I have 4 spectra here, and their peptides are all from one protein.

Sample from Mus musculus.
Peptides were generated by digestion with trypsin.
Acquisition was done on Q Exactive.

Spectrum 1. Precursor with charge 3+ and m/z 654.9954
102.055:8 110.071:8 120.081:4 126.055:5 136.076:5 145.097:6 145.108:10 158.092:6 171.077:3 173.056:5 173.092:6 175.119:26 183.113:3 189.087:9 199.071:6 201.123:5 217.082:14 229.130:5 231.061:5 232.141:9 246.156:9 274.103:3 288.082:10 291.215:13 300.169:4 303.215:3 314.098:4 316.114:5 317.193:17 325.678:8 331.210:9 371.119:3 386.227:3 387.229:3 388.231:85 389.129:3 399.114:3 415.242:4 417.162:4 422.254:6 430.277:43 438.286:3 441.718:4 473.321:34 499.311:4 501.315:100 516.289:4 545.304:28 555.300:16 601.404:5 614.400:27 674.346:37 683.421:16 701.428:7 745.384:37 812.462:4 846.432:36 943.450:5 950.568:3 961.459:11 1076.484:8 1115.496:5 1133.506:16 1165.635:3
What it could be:
1) [iTRAQ4plex]-SVGIISEGN[Deamidated]DTAEDIAAR | almost certain, 99%
What each peak is: y1 +R = 175.119 | y2 +A = 246.156 | y3 +A = 317.193 | y4 +I = 430.277 | y5 +D = 545.304 | y6 +E = 674.346 | y7 +A = 745.384 | y8 +T = 846.432 | y9 +D = 961.459 | y10 +N[Deamidated] = 1076.484 | y11 +G = 1133.506 | b1 +[iTRAQ4plex]-S = 232.141 | b2 +V = 331.210 | b3 +G = 388.231 | b4 +I = 501.315 | b5 +I = 614.400 | b6 +S = 701.428 | y1-NH3 = 158.092 | y2-NH3 = 229.130 | y3-NH3 = 300.169 | y9-H2O = 943.450 | y11-H2O = 1115.496 | b6-H2O = 683.421 | b7-H2O = 812.462 | a2 = 303.215 | a4 = 473.321 | int. TA-CO = 145.097 | int. GN[Deamidated] = 173.056 | int. TA = 173.092 | int. IS-H2O = 183.113 | int. SE-CO = 189.087 | int. SE-H2O = 199.071 | int. IS = 201.123 | int. SE = 217.082 | int. N[Deamidated]D = 231.061 | int. SEG = 274.103 | int. GN[Deamidated]D = 288.082 | int. AED = 316.114 | int. SEGN[Deamidated] = 389.129 | int. DTAE = 417.162 | E immonium = 102.055 | intact tag = 145.108

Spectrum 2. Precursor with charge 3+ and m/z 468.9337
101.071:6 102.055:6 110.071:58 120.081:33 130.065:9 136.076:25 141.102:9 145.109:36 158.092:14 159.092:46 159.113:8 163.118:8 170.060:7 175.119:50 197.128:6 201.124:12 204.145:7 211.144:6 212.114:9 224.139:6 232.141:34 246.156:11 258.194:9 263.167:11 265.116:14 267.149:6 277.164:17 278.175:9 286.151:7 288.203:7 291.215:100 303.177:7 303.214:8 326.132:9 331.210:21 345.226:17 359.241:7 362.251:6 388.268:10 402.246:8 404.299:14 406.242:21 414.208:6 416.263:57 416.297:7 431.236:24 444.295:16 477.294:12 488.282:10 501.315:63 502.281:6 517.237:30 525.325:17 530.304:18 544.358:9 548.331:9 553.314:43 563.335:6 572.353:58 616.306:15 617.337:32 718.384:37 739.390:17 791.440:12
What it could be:
1) [iTRAQ4plex]-TVAHLWFDK[iTRAQ4plex] | almost certain, 99%
What each peak is: y1 +K[iTRAQ4plex] = 291.215 | y2 +D = 406.242 | y4 +WF = 739.390 | b1 +[iTRAQ4plex]-T = 246.156 | b2 +V = 345.226 | b3 +A = 416.263 | b4++ +H = 277.164 | a3 = 388.268 | H immonium = 110.071 | F immonium = 120.081 | W immonium = 159.092 | intact tag = 145.109

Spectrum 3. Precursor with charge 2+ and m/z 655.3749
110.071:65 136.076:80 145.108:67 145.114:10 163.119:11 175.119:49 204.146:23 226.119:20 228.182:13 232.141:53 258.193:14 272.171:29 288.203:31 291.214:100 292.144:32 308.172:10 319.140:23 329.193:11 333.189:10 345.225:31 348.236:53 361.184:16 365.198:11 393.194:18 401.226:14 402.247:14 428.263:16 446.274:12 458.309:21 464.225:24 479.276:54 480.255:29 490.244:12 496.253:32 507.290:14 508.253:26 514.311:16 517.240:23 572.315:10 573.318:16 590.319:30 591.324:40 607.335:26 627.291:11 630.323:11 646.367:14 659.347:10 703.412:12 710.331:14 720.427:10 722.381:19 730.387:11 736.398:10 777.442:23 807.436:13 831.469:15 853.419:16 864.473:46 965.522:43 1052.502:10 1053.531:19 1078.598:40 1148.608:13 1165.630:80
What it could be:
1) [iTRAQ4plex]-SLTSGLQMGK[iTRAQ4plex] | almost certain, 99%
What each peak is: y1 +K[iTRAQ4plex] = 291.214 | y2 +G = 348.236 | y3 +M = 479.276 | y4 +Q = 607.335 | y5 +L = 720.427 | y6 +G = 777.442 | y7 +S = 864.473 | y8 +T = 965.522 | y9 +L = 1078.598 | b1 +[iTRAQ4plex]-S = 232.141 | b2 +L = 345.225 | b3 +T = 446.274 | b5 +SG = 590.319 | b6 +L = 703.412 | b7 +Q = 831.469 | b3-H2O = 428.263 | b5-H2O = 572.315 | a1 = 204.146 | precursor-H2O++ = 646.367 | intact tag = 145.108

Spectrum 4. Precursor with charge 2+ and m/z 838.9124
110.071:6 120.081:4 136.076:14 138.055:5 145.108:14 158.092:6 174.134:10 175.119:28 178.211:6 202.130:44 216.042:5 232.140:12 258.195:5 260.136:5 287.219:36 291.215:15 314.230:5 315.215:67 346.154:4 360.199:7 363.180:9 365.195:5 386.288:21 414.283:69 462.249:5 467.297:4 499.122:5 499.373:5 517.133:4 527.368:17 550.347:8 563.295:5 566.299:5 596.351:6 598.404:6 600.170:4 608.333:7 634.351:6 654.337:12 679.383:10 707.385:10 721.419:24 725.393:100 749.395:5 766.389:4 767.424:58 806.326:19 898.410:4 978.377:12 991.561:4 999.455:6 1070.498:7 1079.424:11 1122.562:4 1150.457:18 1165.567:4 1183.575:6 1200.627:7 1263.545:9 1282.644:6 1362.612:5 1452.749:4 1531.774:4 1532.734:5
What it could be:
1) [iTRAQ4plex]-GIVIATGDY[Phospho]TVMGR | almost certain, 99%
What each peak is: y1 +R = 175.119 | y2 +G = 232.140 | y3 +M = 363.180 | y4 +V = 462.249 | y5 +T = 563.295 | y6 +Y[Phospho] = 806.326 | y8 +GD = 978.377 | y9 +T = 1079.424 | y10 +A = 1150.457 | y11 +I = 1263.545 | y12 +V = 1362.612 | b1 +[iTRAQ4plex]-G = 202.130 | b2 +I = 315.215 | b3 +V = 414.283 | b4 +I = 527.368 | b5 +A = 598.404 | y1-NH3 = 158.092 | y3-NH3 = 346.154 | a1 = 174.134 | a2 = 287.219 | a3 = 386.288 | a4 = 499.373 | int. TGDY[Phospho] = 517.133 | Y immonium = 136.076 | Y(ph) immonium = 216.042 | intact tag = 145.108

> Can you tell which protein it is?
Sodium/potassium-transporting ATPase subunit alpha-4 (Atp1a4, Q9WV27).

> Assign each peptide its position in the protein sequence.
GIVIATGDYTVMGR (266-279), SLTSGLQMGK (282-291), TVAHLWFDK (397-405), SVGIISEGNDTAEDIAAR (639-656).

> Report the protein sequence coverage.
Coverage by residue: 51 of 1032 (5%).